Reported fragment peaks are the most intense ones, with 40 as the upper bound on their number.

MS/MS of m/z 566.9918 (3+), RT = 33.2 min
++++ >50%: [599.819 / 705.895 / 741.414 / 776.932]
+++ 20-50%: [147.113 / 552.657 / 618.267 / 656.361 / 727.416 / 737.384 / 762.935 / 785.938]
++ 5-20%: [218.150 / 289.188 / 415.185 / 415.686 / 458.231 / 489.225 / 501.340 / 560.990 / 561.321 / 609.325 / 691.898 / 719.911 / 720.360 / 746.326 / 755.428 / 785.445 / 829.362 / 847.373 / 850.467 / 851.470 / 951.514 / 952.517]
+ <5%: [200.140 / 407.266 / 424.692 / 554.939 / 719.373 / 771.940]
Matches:
* (carb)-ISTQNRRALDLVAAK [40%]
Measured neutral mass: 1697.954 Da
Annotation: y1 147.113 | y2 218.150 | y3 289.188 | y5 501.340 | y14++ 771.940 | b10++ 599.819 | b11++ 656.361 | b12++ 705.895 | b13++ 741.414 | b14++ 776.932 | y2-H2O 200.140 | y13-NH3++ 719.911 | y14-H2O++ 762.935 | b8-H2O 952.517 | p-H2O+++ 560.990 | p-NH3+++ 561.321

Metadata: The study's record names Homo sapiens and Mus musculus. Experimental condition: genotype: JMJD5 catalytically dead mutant. Digestion of the proteins employed trypsin. Note that the data were acquired on Orbitrap Fusion Lumos with HCD fragmentation.